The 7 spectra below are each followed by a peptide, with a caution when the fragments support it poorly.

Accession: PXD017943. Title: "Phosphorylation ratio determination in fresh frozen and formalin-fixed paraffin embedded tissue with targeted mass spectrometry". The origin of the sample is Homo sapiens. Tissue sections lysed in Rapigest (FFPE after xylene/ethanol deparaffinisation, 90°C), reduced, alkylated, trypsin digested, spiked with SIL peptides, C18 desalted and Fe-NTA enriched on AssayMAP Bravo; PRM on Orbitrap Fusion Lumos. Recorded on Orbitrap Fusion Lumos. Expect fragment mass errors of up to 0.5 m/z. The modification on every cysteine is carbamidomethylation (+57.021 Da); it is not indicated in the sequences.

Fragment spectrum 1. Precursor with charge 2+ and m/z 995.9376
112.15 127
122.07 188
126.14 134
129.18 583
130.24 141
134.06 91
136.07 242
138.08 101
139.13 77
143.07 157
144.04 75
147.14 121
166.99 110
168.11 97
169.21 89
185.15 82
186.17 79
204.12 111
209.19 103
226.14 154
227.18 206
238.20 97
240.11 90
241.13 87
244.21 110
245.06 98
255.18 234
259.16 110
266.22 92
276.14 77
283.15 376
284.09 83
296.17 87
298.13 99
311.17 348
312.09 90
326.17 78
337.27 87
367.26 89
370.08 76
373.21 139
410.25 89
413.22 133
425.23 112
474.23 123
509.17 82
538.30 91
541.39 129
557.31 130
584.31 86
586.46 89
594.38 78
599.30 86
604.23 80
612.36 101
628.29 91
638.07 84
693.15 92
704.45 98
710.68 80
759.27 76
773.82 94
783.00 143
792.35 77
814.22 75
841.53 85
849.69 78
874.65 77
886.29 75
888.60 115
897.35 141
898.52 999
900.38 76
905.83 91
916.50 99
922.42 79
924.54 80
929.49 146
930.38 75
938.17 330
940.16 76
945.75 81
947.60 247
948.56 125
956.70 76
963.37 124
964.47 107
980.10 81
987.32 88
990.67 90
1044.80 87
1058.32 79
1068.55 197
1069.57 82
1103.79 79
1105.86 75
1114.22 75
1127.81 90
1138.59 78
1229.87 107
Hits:
#1 FYYT(+79.97)AGSSSPTHAKSAHV: 0.30
#2 FYYTAGSSS(+79.97)PTHAKSAHV: 0.25
#3 FYYTAGSS(+79.97)SPTHAKSAHV: 0.20
#4 FYYTAGS(+79.97)SSPTHAKSAHV: 0.15
From protein: Claudin-11 (CLDN11, O75508); Position in protein: 190-207
Identified fragments for the first candidate: {"255.18": "y2", "326.17": "y3", "413.22": "y4", "541.39": "y5", "612.36": "y6", "947.60": "y9", "922.42": "y17²⁺", "311.17": "b2", "474.23": "b3", "594.38": "y6-H2O", "557.31": "b4-H3PO4", "628.29": "b5-H3PO4", "888.60": "b17-H3PO4²⁺", "283.15": "a2", "929.49": "y9-H2O or a8", "136.07": "imm. Y", "948.56": "y9 isotope"}

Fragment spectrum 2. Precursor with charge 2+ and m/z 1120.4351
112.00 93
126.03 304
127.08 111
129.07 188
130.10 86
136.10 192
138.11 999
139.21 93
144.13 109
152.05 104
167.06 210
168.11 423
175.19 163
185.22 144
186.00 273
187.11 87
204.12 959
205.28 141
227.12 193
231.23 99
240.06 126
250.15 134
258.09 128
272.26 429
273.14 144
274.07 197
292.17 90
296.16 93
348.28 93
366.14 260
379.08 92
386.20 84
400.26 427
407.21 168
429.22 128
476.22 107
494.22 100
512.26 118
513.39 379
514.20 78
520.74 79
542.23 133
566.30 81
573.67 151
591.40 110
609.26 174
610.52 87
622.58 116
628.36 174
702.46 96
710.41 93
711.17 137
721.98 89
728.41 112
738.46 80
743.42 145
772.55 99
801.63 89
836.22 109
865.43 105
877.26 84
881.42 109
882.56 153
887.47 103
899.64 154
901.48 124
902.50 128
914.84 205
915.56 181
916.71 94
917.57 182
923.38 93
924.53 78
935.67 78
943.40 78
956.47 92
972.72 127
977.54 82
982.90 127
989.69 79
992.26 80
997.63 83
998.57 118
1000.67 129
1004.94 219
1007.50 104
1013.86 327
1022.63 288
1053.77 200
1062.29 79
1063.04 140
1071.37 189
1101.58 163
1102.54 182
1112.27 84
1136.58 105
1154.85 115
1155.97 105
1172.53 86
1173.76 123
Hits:
#1 ES(+79.97)PESDTGSATTSS(+79.97)DDIKPR: 0.30
#2 ES(+79.97)PESDTGSATT(+79.97)SSDDIKPR: 0.25
#3 ES(+79.97)PESDTGSATTS(+79.97)SDDIKPR: 0.10
#4 ESPESDTGS(+79.97)ATT(+79.97)SSDDIKPR: 0.05
Identified fragments for the first candidate: {"175.19": "y1", "272.26": "y2", "400.26": "y3", "513.39": "y4", "628.36": "y5", "743.42": "y6", "997.63": "y8", "1000.67": "y9-H3PO4", "1101.58": "y10-H3PO4", "1172.53": "y11-H3PO4", "296.16": "b3-H3PO4", "512.26": "b5-H3PO4", "728.41": "b7-H3PO4", "943.40": "b10-H3PO4", "366.14": "a3", "514.20": "y4 isotope"}

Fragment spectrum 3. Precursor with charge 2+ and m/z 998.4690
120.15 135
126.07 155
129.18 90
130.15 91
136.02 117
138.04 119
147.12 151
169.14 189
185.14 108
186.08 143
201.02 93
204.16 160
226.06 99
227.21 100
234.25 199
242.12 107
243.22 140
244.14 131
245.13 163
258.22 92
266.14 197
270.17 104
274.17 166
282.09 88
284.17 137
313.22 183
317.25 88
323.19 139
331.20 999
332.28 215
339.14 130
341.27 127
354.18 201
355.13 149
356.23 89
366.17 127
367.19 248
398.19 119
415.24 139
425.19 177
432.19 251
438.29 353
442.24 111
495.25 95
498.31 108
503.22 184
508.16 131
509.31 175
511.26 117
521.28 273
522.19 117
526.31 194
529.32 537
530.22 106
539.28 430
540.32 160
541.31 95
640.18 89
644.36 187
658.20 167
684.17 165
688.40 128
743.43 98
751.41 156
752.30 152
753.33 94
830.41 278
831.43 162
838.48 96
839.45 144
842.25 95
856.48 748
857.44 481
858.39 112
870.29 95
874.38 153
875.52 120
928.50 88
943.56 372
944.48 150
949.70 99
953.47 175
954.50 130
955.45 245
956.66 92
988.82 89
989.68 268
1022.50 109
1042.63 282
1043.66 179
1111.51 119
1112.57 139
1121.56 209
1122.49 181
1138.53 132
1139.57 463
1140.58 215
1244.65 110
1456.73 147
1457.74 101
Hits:
#1 IS(+79.97)VGSDSDLVIWDPDAVK: 0.40
#2 ISVGS(+79.97)DSDLVIWDPDAVK: 0.35
#3 ISVGSDS(+79.97)DLVIWDPDAVK: 0.25
From protein: Dihydropyrimidinase-related protein 3 (DPYSL3, Q14195); Position in protein: 401-418
Identified fragments for the first candidate: {"147.12": "y1", "317.25": "y3", "432.19": "y4", "529.32": "y5", "644.36": "y6", "830.41": "y7", "943.56": "y8", "1042.63": "y9", "129.18": "y1-H2O", "130.15": "y1-NH3", "415.24": "y4-NH3", "339.14": "b4-H3PO4", "743.43": "b8-H3PO4", "856.48": "b9-H3PO4", "955.45": "b10-H3PO4", "949.70": "parent-H3PO4²⁺", "989.68": "parent-H2O²⁺", "530.22": "y5 isotope", "831.43": "y7 isotope", "857.44": "b9-H3PO4 isotope", "944.48": "y8 isotope", "1043.66": "y9 isotope"}

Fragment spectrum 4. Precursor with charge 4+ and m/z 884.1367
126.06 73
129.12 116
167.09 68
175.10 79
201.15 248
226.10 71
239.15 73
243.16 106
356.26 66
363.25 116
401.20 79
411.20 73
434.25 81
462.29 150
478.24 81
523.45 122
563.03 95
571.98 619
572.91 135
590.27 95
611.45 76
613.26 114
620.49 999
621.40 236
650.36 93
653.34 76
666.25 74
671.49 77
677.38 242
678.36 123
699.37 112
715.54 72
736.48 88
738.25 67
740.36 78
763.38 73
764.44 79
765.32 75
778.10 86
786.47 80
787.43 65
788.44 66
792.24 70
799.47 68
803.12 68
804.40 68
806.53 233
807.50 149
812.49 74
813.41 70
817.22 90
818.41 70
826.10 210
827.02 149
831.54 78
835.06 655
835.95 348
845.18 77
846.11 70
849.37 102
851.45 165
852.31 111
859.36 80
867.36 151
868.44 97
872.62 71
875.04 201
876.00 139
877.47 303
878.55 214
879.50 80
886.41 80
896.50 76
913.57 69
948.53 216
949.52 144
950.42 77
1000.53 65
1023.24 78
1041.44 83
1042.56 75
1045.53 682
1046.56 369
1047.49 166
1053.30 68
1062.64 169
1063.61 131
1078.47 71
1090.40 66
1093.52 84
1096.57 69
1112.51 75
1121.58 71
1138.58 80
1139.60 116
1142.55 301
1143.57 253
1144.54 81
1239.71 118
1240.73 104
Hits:
#1 EVAENQQNQSS(+79.97)DPEEEKGSQPPPAAESQSSLR: 0.50
#2 EVAENQQNQS(+79.97)SDPEEEKGSQPPPAAESQSSLR: 0.45
From protein: Band 4.1-like protein 2 (EPB41L2, O43491); Position in protein: 29-60
Identified fragments for the first candidate: {"175.10": "y1", "462.29": "y4", "590.27": "y5", "677.38": "y6", "806.53": "y7", "877.47": "y8", "948.53": "y9", "1045.53": "y10", "523.45": "y10²⁺", "1142.55": "y11", "571.98": "y11²⁺", "1239.71": "y12", "620.49": "y12²⁺", "1062.64": "y20²⁺", "799.47": "b7", "913.57": "b8", "1041.44": "b9", "788.44": "y7-H2O", "411.20": "b4-H2O", "653.34": "b6-H2O", "201.15": "a2", "401.20": "a4", "678.36": "y6 isotope", "807.50": "y7 isotope", "878.55": "y8 isotope", "1046.56": "y10 isotope", "1143.57": "y11 isotope", "1240.73": "y12 isotope"}

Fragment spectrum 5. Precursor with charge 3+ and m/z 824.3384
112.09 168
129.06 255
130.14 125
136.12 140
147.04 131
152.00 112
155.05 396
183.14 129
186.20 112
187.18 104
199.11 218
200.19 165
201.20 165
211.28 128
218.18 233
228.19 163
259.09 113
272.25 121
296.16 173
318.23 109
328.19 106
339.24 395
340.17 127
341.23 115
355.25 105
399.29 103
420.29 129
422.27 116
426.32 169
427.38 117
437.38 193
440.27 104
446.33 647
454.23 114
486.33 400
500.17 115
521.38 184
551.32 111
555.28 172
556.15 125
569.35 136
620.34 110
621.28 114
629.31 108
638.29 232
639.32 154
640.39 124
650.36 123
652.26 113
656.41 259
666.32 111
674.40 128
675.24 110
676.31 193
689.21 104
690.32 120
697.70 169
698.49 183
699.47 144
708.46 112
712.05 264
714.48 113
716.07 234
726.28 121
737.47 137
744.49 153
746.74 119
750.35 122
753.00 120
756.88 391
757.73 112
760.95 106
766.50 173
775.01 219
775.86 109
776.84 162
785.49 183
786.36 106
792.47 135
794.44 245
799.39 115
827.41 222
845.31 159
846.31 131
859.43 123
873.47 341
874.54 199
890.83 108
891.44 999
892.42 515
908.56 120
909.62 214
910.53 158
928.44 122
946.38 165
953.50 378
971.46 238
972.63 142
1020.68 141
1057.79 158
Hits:
#1 ESPLQTPTEDGS(+79.97)EEPGSETSDAK: 0.45
#2 ESPLQTPT(+79.97)EDGSEEPGSETSDAK: 0.40
#3 ESPLQT(+79.97)PTEDGSEEPGSETSDAK: 0.10
From protein: Microtubule-associated protein tau (MAPT, P10636); Position in protein: 45-67
Identified fragments for the first candidate: {"218.18": "y2", "420.29": "y4", "521.38": "y5", "650.36": "y6", "737.47": "y7", "794.44": "y8", "891.44": "y9", "446.33": "y9²⁺", "908.56": "y17²⁺", "555.28": "b5", "656.41": "b6", "873.47": "y9-H2O", "199.11": "b2-H2O", "296.16": "b3-H2O", "874.54": "y9-H2O isotope", "892.42": "y9 isotope"}

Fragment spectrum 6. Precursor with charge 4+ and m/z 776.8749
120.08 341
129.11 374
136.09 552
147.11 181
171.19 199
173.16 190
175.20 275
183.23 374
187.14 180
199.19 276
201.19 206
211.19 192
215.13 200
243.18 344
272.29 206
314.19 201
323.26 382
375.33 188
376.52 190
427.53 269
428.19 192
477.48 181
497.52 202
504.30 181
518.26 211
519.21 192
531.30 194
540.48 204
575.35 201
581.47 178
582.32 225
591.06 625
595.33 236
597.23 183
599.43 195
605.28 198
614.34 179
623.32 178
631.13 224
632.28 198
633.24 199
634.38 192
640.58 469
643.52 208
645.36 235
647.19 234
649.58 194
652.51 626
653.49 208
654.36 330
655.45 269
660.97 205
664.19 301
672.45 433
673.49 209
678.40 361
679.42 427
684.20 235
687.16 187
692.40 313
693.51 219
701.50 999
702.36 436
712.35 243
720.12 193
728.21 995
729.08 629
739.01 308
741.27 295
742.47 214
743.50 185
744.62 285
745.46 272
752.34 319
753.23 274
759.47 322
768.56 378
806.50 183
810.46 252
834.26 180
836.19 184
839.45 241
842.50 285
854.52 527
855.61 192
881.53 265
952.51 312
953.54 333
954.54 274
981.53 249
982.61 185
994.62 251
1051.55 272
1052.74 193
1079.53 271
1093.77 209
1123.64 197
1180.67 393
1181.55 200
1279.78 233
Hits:
#1 LEAPPSPSLGSGLGTEPLPPQPTEPSS(+79.97)PER: 0.60
#2 LEAPPSPSLGSGLGTEPLPPQPTEPS(+79.97)SPER: 0.20
#3 LEAPPSPSLGSGLGTEPLPPQPT(+79.97)EPSSPER: 0.15
From protein: Capping protein, Arp2/3 and myosin-I linker protein 2 (CARMIL2, Q6F5E8); Position in protein: 1390-1419
Identified fragments for the first candidate: {"175.20": "y1", "752.34": "y6", "881.53": "y7", "1079.53": "y9", "540.48": "y9²⁺", "701.50": "y12²⁺", "243.18": "b2", "314.19": "b3", "595.33": "b6", "692.40": "b7", "1093.77": "b12", "654.36": "y6-H3PO4", "981.53": "y9-H3PO4", "215.13": "a2"}

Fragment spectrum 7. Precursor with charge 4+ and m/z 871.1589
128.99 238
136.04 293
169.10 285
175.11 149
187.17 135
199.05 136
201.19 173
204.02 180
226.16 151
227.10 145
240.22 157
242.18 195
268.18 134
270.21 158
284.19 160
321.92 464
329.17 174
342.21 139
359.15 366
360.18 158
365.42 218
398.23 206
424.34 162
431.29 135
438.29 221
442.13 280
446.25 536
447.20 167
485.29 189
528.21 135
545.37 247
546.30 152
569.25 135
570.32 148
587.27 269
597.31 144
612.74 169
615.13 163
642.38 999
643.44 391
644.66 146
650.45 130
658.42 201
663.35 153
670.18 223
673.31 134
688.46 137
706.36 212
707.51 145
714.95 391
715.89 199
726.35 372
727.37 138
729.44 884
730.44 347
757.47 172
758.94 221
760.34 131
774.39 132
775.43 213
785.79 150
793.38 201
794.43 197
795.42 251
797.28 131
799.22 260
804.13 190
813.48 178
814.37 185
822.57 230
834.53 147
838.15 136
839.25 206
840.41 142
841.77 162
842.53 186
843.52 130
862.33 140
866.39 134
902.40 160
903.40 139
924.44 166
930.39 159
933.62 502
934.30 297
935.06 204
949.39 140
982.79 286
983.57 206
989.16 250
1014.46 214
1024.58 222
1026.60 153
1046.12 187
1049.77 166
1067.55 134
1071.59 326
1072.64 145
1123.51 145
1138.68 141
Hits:
#1 SSPGLYTSPGQDSLQPTAVS(+79.97)PPYGGDISPVSPSR: 0.55
#2 SSPGLYTSPGQDS(+79.97)LQPTAVSPPYGGDISPVSPSR: 0.20
#3 SSPGLYTS(+79.97)PGQDSLQPTAVSPPYGGDISPVSPSR: 0.10
#4 SSPGLYTSPGQDSLQPT(+79.97)AVSPPYGGDISPVSPSR: 0.05
From protein: Synaptopodin (SYNPO, Q8N3V7); Position in protein: 863-896
Identified fragments for the first candidate: {"359.15": "y3", "446.25": "y4", "545.37": "y5", "642.38": "y6", "321.92": "y6²⁺", "729.44": "y7", "842.53": "y8", "1014.46": "y10", "1071.59": "y11", "714.95": "y14²⁺", "329.17": "b4", "706.36": "b7", "793.38": "b8", "342.21": "y3-NH3", "587.27": "b6-H2O", "775.43": "b8-H2O", "175.11": "y1 or b2", "933.62": "y19-H3PO4²⁺ or y18²⁺", "136.04": "imm. Y", "447.20": "y4 isotope", "643.44": "y6 isotope", "730.44": "y7 isotope", "843.52": "y8 isotope", "1072.64": "y11 isotope"}